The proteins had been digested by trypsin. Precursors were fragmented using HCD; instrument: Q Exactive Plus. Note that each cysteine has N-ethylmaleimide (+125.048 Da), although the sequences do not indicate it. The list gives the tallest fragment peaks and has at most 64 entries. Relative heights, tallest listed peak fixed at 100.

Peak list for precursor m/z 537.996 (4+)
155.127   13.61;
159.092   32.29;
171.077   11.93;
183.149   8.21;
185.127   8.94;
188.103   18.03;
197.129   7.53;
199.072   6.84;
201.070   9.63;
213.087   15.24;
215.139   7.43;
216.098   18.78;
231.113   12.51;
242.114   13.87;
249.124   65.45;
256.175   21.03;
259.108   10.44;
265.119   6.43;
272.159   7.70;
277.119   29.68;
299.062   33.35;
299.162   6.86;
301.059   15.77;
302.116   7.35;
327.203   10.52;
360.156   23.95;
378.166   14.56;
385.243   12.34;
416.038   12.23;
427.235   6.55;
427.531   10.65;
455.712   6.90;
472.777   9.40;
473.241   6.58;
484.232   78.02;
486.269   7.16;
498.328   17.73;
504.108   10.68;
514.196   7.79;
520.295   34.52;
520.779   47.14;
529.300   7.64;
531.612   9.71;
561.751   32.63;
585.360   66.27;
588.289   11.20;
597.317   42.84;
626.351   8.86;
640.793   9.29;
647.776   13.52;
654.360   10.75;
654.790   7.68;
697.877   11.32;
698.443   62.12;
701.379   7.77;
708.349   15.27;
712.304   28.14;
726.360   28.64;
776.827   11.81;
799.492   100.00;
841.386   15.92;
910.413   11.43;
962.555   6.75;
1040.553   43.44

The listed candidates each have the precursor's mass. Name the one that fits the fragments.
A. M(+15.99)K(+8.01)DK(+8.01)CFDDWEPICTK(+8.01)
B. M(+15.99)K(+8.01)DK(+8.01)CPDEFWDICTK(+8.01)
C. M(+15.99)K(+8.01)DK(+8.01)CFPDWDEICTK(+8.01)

Candidate C.

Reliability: almost certain
Peak labels: 155.13 y1, 159.09 imm W, 256.18 y2, 299.16 y4²⁺, 360.16 internal FPD, 455.71 b6²⁺, 484.23 y3, 514.20 internal PDWD, 561.75 b8²⁺, 597.32 y4, 654.79 b9²⁺, 708.35 y5-H2O, 712.30 b10²⁺, 726.36 y5, 776.83 b11²⁺, 841.39 y6, 910.41 b6